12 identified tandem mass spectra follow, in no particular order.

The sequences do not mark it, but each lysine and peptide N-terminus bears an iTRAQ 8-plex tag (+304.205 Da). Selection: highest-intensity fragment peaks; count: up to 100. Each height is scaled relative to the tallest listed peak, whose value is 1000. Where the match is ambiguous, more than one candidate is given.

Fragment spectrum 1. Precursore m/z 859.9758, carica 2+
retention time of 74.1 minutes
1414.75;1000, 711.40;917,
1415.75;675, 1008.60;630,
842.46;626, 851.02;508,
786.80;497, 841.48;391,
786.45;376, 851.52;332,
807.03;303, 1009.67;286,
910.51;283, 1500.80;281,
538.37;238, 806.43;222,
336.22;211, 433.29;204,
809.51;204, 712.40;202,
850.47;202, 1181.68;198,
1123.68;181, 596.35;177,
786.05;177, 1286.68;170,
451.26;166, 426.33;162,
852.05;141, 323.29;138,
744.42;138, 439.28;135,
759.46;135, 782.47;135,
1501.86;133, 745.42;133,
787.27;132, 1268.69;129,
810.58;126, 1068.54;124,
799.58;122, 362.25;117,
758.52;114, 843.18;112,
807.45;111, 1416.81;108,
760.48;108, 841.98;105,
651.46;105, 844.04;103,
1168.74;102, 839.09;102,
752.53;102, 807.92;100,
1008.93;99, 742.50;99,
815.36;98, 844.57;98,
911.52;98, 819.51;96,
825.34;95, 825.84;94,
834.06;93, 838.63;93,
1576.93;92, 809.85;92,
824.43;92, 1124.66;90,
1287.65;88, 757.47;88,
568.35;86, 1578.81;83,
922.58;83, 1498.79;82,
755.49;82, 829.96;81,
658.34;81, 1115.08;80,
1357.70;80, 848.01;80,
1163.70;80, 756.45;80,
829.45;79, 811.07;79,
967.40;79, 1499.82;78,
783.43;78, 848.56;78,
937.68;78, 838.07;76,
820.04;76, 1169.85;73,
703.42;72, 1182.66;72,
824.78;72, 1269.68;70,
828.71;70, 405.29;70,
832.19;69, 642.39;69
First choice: GAYDAQGTLSK
Confidence: 99%
Modified residues: only the fixed ones | Molecular formula: C61[13C]14H123N19[15N]2O24 | Mass error: -5.2 ppm | Observed mass: 1717.937 Da
Peaks accounted for:
ion	m/z
b(1)	362.25
b(2)	433.29
y(1)	451.26
y(2)	538.37
a(3)	568.35
b(3)	596.35
y(3)	651.46
b(4)	711.40
b(4) isotope	712.40
y(4)	752.53
b(5)	782.47
b(5) isotope	783.43
y(5)	809.51
parent-18^2+	851.02
b(6)	910.51
b(6) isotope	911.52
y(6)	937.68
b(7)	967.40
y(7)	1008.60
b(8)	1068.54
y(8)	1123.68
y(8) isotope	1124.66
b(9)-18	1163.70
b(9)	1181.68
b(9) isotope	1182.66
b(10)	1268.69
y(9)	1286.68
y(9) isotope	1287.65
y(10)	1357.70

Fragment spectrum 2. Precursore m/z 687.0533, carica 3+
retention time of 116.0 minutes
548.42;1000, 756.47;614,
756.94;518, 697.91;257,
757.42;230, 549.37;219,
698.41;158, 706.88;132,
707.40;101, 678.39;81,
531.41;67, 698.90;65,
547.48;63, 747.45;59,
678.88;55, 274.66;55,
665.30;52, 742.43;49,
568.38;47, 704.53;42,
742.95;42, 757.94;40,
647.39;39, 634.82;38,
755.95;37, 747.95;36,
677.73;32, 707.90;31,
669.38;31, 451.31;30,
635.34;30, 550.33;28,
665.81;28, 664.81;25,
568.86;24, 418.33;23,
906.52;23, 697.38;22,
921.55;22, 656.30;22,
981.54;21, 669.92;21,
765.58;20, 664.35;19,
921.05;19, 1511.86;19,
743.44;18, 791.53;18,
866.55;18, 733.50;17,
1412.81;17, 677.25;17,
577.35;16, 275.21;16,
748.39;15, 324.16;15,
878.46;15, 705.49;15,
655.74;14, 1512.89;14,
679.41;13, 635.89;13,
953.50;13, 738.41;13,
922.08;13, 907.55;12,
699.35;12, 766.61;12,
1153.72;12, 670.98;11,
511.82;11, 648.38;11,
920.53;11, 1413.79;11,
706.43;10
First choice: LIYATSSLDSGVPK
Confidence: 90%
Modified residues: only the fixed ones | Molecular formula: C79[13C]14H155N21[15N]2O28 | Mass error: -21.4 ppm | Observed mass: 2058.138 Da
Peaks accounted for:
ion	m/z
y(2)^2+	274.66
b(1)	418.33
y(1)	451.31
y(2)	548.42
y(2) isotope	549.37
b(8)-18^2+	568.38
b(9)^2+	634.82
y(3)	647.39
y(3) isotope	648.38
b(10)-18^2+	669.38
b(10)^2+	678.39
b(11)-18^2+	697.91
y(4)	704.53
y(4) isotope	705.49
b(11)^2+	706.88
y(12)-18^2+	755.95
b(12)^2+	756.47
y(6)	906.52
y(6) isotope	907.55

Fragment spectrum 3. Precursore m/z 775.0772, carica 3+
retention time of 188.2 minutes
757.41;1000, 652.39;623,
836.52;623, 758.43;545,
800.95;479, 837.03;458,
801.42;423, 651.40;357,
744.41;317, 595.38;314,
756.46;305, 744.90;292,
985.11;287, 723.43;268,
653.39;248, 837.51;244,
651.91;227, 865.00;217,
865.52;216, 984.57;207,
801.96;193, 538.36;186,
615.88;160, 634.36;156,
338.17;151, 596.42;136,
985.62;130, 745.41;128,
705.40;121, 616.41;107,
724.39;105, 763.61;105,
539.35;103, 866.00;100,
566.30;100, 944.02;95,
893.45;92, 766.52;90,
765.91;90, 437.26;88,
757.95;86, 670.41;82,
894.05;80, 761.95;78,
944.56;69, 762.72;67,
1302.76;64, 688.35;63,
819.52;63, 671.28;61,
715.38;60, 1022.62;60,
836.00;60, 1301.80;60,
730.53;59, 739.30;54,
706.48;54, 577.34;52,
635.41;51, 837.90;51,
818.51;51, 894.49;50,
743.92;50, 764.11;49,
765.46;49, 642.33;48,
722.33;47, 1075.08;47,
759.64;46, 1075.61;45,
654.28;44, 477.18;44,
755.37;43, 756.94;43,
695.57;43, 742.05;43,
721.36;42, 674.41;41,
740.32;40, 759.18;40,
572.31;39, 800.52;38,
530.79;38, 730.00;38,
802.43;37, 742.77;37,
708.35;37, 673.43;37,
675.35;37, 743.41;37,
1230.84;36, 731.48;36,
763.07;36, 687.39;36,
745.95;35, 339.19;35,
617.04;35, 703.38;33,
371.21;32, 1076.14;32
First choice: EEGVVLEAVAWLAGGTVYR
Confidence: 99%
Modified residues: only the fixed ones | Molecular formula: C99[13C]7H167N26[15N]O31 | Mass error: -18.4 ppm | Observed mass: 2322.210 Da
Peaks accounted for:
ion	m/z
y(2)	338.17
y(3)	437.26
y(4)	538.36
y(5)-18	577.34
y(5)	595.38
y(5) isotope	596.42
b(9)^2+	615.88
y(6)-18	634.36
b(10)^2+	651.40
y(6)	652.39
y(6) isotope	653.39
y(7)-18	705.40
y(7)	723.43
y(7) isotope	724.39
b(11)^2+	744.41
b(5)-18	800.52
b(12)^2+	800.95
y(8)-17	819.52
y(8)	836.52
b(14)^2+	865.00
b(15)^2+	893.45
b(16)^2+	944.02
b(17)-18^2+	984.57
y(9)	1022.62
b(18)^2+	1075.08
b(9)	1230.84
b(10)	1301.80

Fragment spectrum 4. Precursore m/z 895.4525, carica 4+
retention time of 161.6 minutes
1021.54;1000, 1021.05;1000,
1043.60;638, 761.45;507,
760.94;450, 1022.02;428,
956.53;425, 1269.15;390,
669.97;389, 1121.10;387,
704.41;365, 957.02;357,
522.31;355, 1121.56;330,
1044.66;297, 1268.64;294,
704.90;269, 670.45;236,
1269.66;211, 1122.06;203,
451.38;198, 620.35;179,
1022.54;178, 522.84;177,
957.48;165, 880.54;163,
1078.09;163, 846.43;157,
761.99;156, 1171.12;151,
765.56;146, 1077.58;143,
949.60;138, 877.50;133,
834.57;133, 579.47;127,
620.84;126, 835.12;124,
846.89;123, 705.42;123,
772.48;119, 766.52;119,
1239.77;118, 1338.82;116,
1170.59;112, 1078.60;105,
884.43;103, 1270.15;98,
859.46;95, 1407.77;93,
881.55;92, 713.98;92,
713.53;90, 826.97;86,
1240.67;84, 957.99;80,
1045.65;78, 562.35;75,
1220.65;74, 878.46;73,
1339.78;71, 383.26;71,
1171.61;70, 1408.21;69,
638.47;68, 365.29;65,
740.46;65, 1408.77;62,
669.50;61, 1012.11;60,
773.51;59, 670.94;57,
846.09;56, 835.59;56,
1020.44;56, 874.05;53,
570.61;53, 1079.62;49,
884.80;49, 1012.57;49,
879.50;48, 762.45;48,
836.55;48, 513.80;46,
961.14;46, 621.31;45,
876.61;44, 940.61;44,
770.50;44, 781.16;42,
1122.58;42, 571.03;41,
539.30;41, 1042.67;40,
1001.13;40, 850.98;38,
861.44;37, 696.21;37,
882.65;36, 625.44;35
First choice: SFVQNYPVVSIEDPFDQDDWGAWQK
Confidence: 99%
Modified residues: only the fixed ones | Molecular formula: C151[13C]14H236N38[15N]2O49 | Mass error: +5.4 ppm | Observed mass: 3577.781 Da
Peaks accounted for:
ion	m/z
y(1)	451.38
b(2)	539.30
y(2)-17	562.35
y(2)	579.47
b(3)-18 or b(8)^2+	620.35
b(3)	638.47
b(9)^2+	669.97
y(3)	765.56
b(12)^2+	834.57
b(5)	880.54
b(5) isotope	881.55
b(14)^2+	940.61
y(13)^2+	956.53
y(14)^2+	1021.05
b(6)	1043.60
b(6) isotope	1044.66
y(15)^2+	1077.58
y(16)^2+	1121.10
y(17)^2+	1170.59
b(8)	1239.77
b(8) isotope	1240.67
y(19)^2+	1268.64
b(9)	1338.82
b(9) isotope	1339.78

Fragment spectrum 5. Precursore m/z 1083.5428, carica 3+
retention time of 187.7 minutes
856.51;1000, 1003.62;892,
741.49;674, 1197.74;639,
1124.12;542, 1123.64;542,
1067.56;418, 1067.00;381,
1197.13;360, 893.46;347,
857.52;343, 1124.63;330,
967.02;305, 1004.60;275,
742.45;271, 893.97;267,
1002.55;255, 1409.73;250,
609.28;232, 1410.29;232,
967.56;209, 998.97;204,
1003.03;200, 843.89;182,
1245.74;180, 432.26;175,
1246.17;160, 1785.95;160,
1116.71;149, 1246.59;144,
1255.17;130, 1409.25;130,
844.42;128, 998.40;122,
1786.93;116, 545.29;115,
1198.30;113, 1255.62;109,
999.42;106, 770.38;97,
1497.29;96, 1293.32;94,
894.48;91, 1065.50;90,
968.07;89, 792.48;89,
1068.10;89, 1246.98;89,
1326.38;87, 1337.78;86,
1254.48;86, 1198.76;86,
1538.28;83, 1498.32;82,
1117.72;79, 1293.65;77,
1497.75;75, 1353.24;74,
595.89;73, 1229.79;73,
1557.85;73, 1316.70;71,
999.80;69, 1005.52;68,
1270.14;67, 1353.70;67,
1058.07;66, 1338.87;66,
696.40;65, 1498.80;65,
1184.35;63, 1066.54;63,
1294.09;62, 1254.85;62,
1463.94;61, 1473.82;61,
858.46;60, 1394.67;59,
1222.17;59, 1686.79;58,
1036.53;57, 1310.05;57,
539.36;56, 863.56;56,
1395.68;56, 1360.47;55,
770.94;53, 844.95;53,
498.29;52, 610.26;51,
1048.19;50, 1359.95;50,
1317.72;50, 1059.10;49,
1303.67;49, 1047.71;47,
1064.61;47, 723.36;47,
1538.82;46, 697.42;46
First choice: TVGMVAGDEETYEVFAELFDPVIQER
Confidence: 99%
Modified residues: only the fixed ones | Molecular formula: C138[13C]7H222N33[15N]O48S | Mass error: +5.0 ppm | Observed mass: 3247.607 Da
Peaks accounted for:
ion	m/z
y(3)	432.26
y(4)	545.29
y(6)	741.49
y(6) isotope	742.45
b(5)	792.48
b(13)^2+	843.89
y(7)	856.51
y(7) isotope	857.52
b(6)	863.56
b(14)^2+	893.46
b(15)^2+	967.02
b(16)^2+	1002.55
y(8)	1003.62
y(8) isotope	1004.60
b(17)-18^2+	1058.07
b(17)^2+	1067.00
y(9)	1116.71
y(9) isotope	1117.72
b(18)^2+	1123.64
b(19)^2+	1197.13
y(10)	1245.74
b(20)^2+	1254.48
b(10)	1293.65
y(11)	1316.70
y(11) isotope	1317.72
b(11)	1394.67
b(11) isotope	1395.68
b(23)^2+	1409.25
y(12)	1463.94
b(12)	1557.85
b(13)	1686.79
b(14)	1785.95
b(14) isotope	1786.93

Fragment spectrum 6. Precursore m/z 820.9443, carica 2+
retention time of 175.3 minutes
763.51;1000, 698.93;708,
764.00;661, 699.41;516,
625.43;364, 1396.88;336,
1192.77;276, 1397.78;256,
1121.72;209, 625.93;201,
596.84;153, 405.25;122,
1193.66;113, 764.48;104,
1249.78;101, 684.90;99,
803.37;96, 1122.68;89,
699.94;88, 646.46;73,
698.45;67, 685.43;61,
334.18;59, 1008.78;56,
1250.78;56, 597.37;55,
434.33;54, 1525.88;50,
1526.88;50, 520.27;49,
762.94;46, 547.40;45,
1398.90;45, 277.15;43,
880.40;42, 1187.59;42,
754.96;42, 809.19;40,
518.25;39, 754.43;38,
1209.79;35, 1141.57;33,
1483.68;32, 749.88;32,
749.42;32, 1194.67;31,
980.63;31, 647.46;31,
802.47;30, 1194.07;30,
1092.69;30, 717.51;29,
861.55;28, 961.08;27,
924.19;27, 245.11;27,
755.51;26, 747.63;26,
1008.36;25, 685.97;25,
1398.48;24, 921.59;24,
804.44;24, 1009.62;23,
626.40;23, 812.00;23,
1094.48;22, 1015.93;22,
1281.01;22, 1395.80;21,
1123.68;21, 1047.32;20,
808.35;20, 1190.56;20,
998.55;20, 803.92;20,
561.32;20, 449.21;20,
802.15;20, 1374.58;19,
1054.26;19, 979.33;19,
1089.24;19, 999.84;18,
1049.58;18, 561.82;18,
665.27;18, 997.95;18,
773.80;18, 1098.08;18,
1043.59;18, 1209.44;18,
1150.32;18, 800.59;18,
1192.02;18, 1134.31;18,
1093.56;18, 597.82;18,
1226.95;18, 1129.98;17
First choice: EIVTNFLAGFEP
Confidence: 90%
Modified residues: only the fixed ones | Molecular formula: C70[13C]7H117N16[15N]O22 | Mass error: -1.5 ppm | Observed mass: 1639.874 Da
Peaks accounted for:
ion	m/z
y(2)	245.11
b(1)	434.33
y(5)	520.27
b(2)	547.40
b(3)	646.46
b(3) isotope	647.46
b(4)	747.63
parent-18^2+	812.00
b(5)	861.55
a(6)	980.63
b(6)	1008.78
b(6) isotope	1009.62
b(7)	1121.72
b(7) isotope	1122.68
b(8)	1192.77
b(8) isotope	1193.66
b(9)	1249.78
b(9) isotope	1250.78
b(10)	1396.88
b(10) isotope	1397.78
b(11)	1525.88
b(11) isotope	1526.88

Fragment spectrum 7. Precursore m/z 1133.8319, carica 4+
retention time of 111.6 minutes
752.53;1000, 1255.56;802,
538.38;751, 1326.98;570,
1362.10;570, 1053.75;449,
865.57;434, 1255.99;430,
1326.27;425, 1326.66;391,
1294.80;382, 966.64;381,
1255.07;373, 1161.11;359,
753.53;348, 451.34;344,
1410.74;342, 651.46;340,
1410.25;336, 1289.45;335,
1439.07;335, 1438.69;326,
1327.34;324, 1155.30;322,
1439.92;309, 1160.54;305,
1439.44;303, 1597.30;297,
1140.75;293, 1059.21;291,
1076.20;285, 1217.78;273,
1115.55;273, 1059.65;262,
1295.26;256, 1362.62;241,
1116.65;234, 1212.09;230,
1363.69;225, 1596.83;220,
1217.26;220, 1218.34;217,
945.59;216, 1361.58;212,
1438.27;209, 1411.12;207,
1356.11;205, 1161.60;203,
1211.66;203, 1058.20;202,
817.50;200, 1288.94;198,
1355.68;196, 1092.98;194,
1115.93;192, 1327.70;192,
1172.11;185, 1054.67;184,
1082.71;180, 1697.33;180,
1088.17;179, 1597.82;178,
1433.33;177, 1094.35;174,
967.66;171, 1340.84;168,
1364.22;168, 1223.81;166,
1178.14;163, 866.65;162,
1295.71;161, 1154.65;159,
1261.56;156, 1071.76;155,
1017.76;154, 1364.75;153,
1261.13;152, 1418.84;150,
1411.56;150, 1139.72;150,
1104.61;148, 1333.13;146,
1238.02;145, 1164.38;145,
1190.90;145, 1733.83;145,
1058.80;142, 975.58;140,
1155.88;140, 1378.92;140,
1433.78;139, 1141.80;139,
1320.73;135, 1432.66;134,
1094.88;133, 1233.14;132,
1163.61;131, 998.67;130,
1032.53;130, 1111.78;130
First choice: VDNALQSGNSQESVTEQDSKDSTYSLSSTLTLSK
Confidence: 90%
Modified residues: only the fixed ones | Molecular formula: C169[13C]21H315N50[15N]3O73 | Mass error: -4.3 ppm | Observed mass: 4531.298 Da
Peaks accounted for:
ion	m/z
y(1)	451.34
y(2)	538.38
y(3)	651.46
y(4)	752.53
y(4) isotope	753.53
b(5)	817.50
y(5)	865.57
y(5) isotope	866.65
b(6)	945.59
y(6)	966.64
y(6) isotope	967.66
b(7)	1032.53
y(7)	1053.75
y(7) isotope	1054.67
y(8)	1140.75
y(8) isotope	1141.80
y(10)	1340.84
b(11)	1418.84
b(24)^2+	1596.83
b(26)^2+	1697.33
b(14)	1733.83

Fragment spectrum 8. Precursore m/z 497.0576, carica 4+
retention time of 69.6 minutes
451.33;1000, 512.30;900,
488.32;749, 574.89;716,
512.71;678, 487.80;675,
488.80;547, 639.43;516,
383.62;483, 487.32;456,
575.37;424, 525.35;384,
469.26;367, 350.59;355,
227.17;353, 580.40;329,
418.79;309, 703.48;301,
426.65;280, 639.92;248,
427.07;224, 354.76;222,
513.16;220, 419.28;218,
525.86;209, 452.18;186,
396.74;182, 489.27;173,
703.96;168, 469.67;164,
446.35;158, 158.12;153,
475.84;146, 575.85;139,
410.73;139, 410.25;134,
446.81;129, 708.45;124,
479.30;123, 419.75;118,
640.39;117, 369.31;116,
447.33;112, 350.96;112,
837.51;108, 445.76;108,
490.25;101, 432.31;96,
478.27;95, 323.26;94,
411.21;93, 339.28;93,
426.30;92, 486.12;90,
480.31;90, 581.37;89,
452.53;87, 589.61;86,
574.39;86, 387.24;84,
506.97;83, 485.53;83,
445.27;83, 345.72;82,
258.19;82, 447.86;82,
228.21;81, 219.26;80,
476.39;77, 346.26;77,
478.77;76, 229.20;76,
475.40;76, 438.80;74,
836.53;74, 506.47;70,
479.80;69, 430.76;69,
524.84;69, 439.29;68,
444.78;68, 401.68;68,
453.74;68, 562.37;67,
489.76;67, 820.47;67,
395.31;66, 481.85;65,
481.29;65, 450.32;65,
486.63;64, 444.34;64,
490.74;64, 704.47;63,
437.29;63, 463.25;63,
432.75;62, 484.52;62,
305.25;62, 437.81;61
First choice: KVNVVEQEK
Confidence: 99%
Modified residues: only the fixed ones | Molecular formula: C67[13C]21H153N22[15N]3O25 | Mass error: -3.6 ppm | Observed mass: 1984.201 Da
Peaks accounted for:
ion	m/z
b(1)^2+	369.31
y(4)^2+ or b(2)^2+	419.28
y(1)	451.33
y(1) isotope	452.18
y(5)^2+	469.26
b(3)^2+	475.84
b(4)^2+	525.35
y(2)-18	562.37
b(5)^2+	574.89
y(2)	580.40
y(2) isotope	581.37
b(6)^2+	639.43
b(7)^2+	703.48
y(3)	708.45
b(2)	836.53
y(4)	837.51

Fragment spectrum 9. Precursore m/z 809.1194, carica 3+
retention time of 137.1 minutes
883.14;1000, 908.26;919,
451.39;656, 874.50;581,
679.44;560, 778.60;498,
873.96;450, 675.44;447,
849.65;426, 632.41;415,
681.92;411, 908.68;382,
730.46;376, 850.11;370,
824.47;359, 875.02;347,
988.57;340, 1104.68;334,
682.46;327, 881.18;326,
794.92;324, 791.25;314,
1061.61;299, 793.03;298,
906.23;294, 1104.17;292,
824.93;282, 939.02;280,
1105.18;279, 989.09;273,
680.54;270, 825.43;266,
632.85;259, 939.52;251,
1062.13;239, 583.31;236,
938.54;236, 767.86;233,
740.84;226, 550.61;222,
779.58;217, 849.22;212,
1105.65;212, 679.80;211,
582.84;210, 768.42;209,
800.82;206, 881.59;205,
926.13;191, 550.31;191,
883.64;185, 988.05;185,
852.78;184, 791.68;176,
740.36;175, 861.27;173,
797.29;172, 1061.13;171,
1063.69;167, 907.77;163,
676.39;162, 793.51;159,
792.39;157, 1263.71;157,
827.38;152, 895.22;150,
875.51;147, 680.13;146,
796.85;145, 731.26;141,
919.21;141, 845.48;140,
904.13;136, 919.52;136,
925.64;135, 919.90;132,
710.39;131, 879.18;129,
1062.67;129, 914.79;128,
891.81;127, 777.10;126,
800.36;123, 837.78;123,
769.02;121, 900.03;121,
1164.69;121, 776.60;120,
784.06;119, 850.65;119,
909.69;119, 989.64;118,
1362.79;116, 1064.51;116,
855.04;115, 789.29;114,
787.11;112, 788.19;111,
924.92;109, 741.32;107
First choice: MSINAEDVVVGDLVEVK
Confidence: 99%
Modified residues: only the fixed ones | Molecular formula: C92[13C]14H181N25[15N]2O34S | Mass error: -1.3 ppm | Observed mass: 2424.336 Da
Peaks accounted for:
ion	m/z
y(1)	451.39
y(2)	550.61
b(8)^2+	582.84
b(9)^2+	632.41
y(3)	679.44
b(10)^2+	681.92
b(11)^2+	710.39
b(12)^2+	767.86
y(4)	778.60
y(4) isotope	779.58
b(13)^2+	824.47
b(14)^2+	873.96
y(5)	891.81
b(15)^2+	938.54
b(16)^2+	988.05
y(7)	1063.69
y(7) isotope	1064.51
b(8)	1164.69
b(9)	1263.71
b(10)	1362.79

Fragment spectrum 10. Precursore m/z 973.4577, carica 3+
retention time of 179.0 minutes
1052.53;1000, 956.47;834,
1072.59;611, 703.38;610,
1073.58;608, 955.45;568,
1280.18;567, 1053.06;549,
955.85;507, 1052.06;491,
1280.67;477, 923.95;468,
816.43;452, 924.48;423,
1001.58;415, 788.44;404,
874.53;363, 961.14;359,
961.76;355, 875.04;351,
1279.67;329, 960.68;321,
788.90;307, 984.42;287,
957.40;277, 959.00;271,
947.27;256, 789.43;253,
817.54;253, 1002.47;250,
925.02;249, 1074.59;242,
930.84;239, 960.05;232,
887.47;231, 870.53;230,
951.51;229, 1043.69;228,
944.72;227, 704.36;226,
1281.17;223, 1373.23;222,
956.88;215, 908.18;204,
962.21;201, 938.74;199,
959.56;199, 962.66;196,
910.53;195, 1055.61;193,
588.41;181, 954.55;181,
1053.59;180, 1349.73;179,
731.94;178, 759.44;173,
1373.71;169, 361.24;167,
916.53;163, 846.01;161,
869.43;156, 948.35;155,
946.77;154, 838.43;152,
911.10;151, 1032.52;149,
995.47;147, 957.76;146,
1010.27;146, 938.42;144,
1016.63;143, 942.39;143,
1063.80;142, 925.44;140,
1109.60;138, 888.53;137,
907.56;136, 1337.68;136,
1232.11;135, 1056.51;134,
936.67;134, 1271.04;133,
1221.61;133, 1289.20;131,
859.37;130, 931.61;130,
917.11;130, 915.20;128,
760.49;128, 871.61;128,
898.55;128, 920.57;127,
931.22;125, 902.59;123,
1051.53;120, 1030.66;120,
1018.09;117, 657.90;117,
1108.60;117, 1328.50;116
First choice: IYDDDFFQNLDGVANALDNIDAR
Confidence: 90%
Modified residues: only the fixed ones | Molecular formula: C121[13C]7H192N33[15N]O44 | Mass error: -17.9 ppm | Observed mass: 2917.351 Da
Peaks accounted for:
ion	m/z
y(3)	361.24
y(5)	588.41
y(6)	703.38
y(6) isotope	704.36
y(7)	816.43
y(7) isotope	817.54
b(11)^2+	846.01
b(12)^2+	874.53
y(8)	887.47
y(8) isotope	888.53
b(13)^2+ or y(17)^2+	923.95
b(14)^2+	959.56
y(9)	1001.58
y(9) isotope	1002.47
b(15)^2+	1016.63
b(16)^2+	1052.06
y(10)	1072.59
b(17)^2+	1108.60
b(20)^2+	1279.67

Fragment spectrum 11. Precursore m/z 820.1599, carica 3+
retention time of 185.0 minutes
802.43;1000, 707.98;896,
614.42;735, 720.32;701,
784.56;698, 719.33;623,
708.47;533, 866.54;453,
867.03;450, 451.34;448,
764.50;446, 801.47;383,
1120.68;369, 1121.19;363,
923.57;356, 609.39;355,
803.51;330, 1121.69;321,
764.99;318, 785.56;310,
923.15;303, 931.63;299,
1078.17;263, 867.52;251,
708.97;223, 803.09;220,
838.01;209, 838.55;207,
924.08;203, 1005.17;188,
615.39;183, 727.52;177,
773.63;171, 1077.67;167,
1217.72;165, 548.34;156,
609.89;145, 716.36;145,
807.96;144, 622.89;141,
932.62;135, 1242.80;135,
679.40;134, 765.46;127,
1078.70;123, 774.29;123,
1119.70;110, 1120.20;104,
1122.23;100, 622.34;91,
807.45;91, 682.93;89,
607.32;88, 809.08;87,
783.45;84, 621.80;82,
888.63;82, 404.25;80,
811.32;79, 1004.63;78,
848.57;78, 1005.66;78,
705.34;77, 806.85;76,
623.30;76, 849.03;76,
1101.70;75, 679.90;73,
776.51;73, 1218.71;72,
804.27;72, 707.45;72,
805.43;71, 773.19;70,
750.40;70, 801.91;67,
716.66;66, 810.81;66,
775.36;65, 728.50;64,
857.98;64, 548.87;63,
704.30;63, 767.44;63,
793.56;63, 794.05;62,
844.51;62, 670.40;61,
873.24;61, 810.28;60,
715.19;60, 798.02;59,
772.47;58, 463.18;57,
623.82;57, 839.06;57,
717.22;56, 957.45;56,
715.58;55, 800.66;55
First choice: VSALNVLQDLGLFGLYK
Confidence: 99%
Modified residues: only the fixed ones | Molecular formula: C101[13C]14H188N26[15N]2O30 | Mass error: +5.0 ppm | Observed mass: 2457.458 Da
Peaks accounted for:
ion	m/z
b(1)	404.25
y(1)	451.34
y(2)	614.42
y(2) isotope	615.39
b(9)^2+	622.89
b(10)^2+	679.40
b(11)^2+	707.98
y(3)	727.52
y(3) isotope	728.50
b(12)^2+	764.50
b(5)-17	772.47
y(4)	784.56
y(4) isotope	785.56
b(13)^2+	838.01
b(14)^2+	866.54
b(6)	888.63
b(15)^2+	923.15
y(5)	931.63
y(5) isotope	932.62
b(16)^2+	1004.63
y(7)	1101.70

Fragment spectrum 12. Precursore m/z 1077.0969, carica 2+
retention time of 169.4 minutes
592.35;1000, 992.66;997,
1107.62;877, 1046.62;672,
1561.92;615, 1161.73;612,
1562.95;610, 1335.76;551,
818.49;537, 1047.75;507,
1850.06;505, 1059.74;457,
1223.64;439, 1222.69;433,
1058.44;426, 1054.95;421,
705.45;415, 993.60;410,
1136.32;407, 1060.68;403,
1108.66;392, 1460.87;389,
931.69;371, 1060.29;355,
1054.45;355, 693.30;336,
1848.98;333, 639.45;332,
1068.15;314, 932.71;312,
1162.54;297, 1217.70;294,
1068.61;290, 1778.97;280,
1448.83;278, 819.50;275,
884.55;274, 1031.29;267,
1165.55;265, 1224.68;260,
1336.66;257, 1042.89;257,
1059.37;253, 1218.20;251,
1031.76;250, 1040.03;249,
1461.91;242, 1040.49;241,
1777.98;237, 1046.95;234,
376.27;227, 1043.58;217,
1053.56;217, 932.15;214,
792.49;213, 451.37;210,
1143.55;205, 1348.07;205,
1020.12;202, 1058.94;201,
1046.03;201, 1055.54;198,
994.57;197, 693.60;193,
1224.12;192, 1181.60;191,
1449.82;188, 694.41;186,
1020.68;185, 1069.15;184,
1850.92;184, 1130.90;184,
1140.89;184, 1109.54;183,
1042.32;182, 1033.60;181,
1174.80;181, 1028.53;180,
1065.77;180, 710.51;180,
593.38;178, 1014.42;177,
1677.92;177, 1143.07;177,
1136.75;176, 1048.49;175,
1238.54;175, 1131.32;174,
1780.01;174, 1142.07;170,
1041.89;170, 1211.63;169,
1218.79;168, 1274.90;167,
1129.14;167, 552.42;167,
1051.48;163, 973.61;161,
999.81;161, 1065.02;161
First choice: ATDLLLDDSLVSLFGNR
Confidence: 99%
Modified residues: only the fixed ones | Molecular formula: C88[13C]7H157N24[15N]O31 | Mass error: +5.1 ppm | Observed mass: 2152.179 Da
Peaks accounted for:
ion	m/z
b(1)	376.27
b(3)	592.35
b(3) isotope	593.38
y(6)	693.30
b(4)	705.45
y(7)	792.49
b(5)	818.49
b(5) isotope	819.50
b(6)	931.69
y(9)	992.66
y(9) isotope	993.60
b(7)	1046.62
parent-18^2+	1068.15
y(10)	1107.62
y(10) isotope	1108.66
b(8)	1161.73
b(8) isotope	1162.54
y(11)	1222.69
y(12)	1335.76
y(12) isotope	1336.66
y(13)	1448.83
y(13) isotope	1449.82
b(11)	1460.87
b(11) isotope	1461.91
y(14)	1561.92
y(14) isotope	1562.95
y(16)	1777.98
y(16) isotope	1778.97

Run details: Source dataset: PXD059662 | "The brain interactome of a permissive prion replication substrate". The sample material stems from Mus musculus. The study asks whether bank vole prion protein (BVPrP), a near-universal prion acceptor, has a different protein interaction network than mouse PrP in brain. Brains of knock-in mice expressing BVPrP, wild-type mice and PrP knockout controls were crosslinked in vivo by formaldehyde perfusion, PrP complexes were immunoprecipitated, and interactomes were compared by iTRAQ-labelled mass spectrometry. Digestion: trypsin. Mass spectrometer Orbitrap Fusion, fragmentation CID. The fragment scans are low resolution (about ±0.5 m/z).